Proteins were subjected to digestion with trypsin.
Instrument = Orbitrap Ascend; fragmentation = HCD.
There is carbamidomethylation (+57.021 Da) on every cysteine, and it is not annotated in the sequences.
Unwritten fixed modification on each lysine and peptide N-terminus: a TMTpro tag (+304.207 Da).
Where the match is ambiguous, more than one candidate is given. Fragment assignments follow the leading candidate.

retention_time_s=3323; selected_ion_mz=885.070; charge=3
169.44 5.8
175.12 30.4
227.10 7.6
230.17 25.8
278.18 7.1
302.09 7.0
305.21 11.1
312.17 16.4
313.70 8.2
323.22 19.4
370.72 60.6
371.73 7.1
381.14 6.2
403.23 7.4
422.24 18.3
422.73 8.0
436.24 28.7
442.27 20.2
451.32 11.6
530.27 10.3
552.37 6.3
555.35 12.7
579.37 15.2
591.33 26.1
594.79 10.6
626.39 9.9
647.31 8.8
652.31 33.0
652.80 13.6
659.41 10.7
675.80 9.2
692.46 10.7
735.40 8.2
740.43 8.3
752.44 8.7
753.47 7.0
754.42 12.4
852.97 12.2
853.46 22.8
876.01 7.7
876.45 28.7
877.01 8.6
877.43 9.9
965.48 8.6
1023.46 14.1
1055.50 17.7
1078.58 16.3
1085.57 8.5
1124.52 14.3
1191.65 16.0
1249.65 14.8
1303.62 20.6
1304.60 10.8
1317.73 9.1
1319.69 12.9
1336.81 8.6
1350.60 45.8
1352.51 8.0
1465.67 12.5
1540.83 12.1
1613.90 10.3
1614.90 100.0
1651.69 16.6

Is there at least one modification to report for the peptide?
Modifications to report: none.

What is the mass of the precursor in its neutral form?
Take the m/z, subtract 1.00728, multiply what remains by 3, and you get 2652.188 Da.

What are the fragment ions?
y1: 175.12
y3: 403.23
y5: 647.31
y8: 1023.46
y9: 1124.52
y11: 1350.60
y11 2+: 675.80
y12: 1465.67
y14: 1651.69
b1: 442.27
b2: 555.35
b2 2+: 278.18
b3: 626.39
b3 2+: 313.70
b4: 740.43
b4 2+: 370.72
b5 2+: 436.24
b7 2+: 530.27
b8 2+: 594.79
b9: 1303.62
b9 2+: 652.31
b5-H2O: 853.46
int(PE): 227.10
whole tag: 305.21

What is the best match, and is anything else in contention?
HLANMMGEDPETFTQEDIDR (confidence 99%)

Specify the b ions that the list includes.
b1, b2, b3, b4, b5, b7, b8 and b9.

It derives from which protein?
Small ribosomal subunit protein uS9m (MRPS9, P82933, Homo sapiens), residues 87 to 106.